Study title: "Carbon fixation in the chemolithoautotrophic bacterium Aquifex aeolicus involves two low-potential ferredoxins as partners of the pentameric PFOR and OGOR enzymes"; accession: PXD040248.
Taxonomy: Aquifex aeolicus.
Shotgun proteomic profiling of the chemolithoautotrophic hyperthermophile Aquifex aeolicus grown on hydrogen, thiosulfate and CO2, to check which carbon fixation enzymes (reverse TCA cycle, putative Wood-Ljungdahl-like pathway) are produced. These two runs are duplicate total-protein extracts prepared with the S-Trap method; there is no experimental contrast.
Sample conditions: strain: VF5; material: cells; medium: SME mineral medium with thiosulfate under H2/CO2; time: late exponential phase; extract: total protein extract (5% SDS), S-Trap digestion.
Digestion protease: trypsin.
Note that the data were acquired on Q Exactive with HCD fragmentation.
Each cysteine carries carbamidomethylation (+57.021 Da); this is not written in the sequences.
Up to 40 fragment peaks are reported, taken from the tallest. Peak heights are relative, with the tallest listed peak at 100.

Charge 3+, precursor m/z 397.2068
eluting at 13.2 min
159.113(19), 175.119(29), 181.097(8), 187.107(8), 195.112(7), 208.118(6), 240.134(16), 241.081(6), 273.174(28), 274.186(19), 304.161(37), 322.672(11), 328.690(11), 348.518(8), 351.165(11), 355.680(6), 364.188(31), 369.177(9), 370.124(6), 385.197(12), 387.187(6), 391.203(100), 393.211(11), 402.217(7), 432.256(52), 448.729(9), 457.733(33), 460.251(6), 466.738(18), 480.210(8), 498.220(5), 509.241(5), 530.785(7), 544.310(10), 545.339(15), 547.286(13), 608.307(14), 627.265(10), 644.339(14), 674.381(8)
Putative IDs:
1. EKEEELKER (almost certain)
Elemental formula: C49H84N14O20
Error: -0.1 ppm
Cleavages seen: 8 of 8
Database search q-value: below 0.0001
Species: Aquifex aeolicus
Observed mass: 1188.599 Da
Order not shown by the fragments: none
Explained peaks:
175.119	y1
208.118	y3-NH3^2
240.134	b2-H2O
273.174	y4^2
304.161	y2
328.690	y5-H2O^2
369.177	b3-H2O
387.187	b3
391.203	precursor-H2O^3
393.211	y6-H2O^2
402.217	y6^2
432.256	y3
457.733	y7-H2O^2
466.738	y7^2
498.220	b4-H2O
530.785	y8^2
545.339	y4
627.265	b5-H2O
674.381	y5